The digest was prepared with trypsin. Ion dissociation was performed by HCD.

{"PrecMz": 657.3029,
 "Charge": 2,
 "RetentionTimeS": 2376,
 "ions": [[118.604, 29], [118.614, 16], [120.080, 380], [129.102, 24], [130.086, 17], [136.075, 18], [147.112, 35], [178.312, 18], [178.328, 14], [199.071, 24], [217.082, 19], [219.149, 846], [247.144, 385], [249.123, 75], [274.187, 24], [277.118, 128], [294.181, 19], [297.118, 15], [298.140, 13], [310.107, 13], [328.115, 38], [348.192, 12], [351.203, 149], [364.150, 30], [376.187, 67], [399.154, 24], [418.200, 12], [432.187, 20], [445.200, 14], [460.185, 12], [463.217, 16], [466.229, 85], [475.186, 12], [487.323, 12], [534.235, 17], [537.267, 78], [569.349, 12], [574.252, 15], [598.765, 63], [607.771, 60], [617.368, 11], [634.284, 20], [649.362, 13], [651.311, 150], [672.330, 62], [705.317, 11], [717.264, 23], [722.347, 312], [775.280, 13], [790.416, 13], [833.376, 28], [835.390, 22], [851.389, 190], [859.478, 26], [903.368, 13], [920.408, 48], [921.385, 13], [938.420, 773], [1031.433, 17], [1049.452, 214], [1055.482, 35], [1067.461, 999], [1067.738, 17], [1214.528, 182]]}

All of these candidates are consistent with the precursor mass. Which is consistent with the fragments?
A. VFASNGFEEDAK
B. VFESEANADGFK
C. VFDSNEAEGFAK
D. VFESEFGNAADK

Option: B; peptide: VFESEANADGFK. Matches (b and y ions) = 6 for A, 16 for B, 7 for C and 11 for D.

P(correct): 99%
Assigned peaks:
F immonium	120.080
y1-H2O+	129.102
y1-NH3+	130.086
y1+	147.112
ES-H2O internal	199.071
ES internal	217.082
a2+	219.149
b2+	247.144
FE-CO internal	249.123
FE internal	277.118
y2+	294.181
a3+	348.192
y3+	351.203
FES internal	364.150
b3+	376.187
b4+	463.217
y4+	466.229
y10++	534.235
y5+	537.267
b5-H2O+	574.252
y11-H2O++	598.765
y11++	607.771
y6-NH3+	634.284
y6+	651.311
y7-NH3+	705.317
y7+	722.347
y8-H2O+	833.376
y8+	851.389
y9-H2O+	920.408
y9+	938.420
y10-H2O+	1049.452
y10+	1067.461
y11+	1214.528